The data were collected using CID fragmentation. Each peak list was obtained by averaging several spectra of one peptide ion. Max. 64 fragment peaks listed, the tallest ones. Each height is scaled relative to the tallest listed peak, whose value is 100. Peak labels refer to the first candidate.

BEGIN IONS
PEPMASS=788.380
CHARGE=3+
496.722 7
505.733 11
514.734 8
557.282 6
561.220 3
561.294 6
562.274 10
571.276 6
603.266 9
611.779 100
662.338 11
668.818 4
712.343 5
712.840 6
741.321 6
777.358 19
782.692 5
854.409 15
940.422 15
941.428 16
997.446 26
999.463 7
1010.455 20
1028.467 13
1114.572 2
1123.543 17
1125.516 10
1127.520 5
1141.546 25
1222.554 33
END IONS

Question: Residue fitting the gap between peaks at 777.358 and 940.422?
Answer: Here the gap is 163.064, a match for tyrosine (Y) with its residue mass of 163.063.

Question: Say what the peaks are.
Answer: 561.294 -> y5, 662.338 -> y6, 777.358 -> y7, 940.422 -> y8, 997.446 -> y9, 1222.554 -> y11, 611.779 -> y11++, 741.321 -> b7, 854.409 -> b8, 941.428 -> b9, 1028.467 -> b10, 514.734 -> b10++, 1141.546 -> b11, 571.276 -> b11++, 712.343 -> b14++, 603.266 -> y11-NH3++, 1010.455 -> b10-H2O, 505.733 -> b10-H2O++, 1123.543 -> b11-H2O, 562.274 -> b11-H2O++, 782.692 -> p-NH3+++, 561.220 -> PQGYD internal, 712.840 -> b14++ isotope

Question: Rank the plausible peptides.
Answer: AANAHEFISSLPQGYDTTVGER - 99%

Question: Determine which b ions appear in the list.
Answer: b7, b8, b9, b10, b11 and b14.

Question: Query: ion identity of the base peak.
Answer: The peak at m/z 611.779 is y11++: the last 11 residues (PQGYDTTVGER), charge 2+.

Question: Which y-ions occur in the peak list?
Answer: y5, y6, y7, y8, y9 and y11.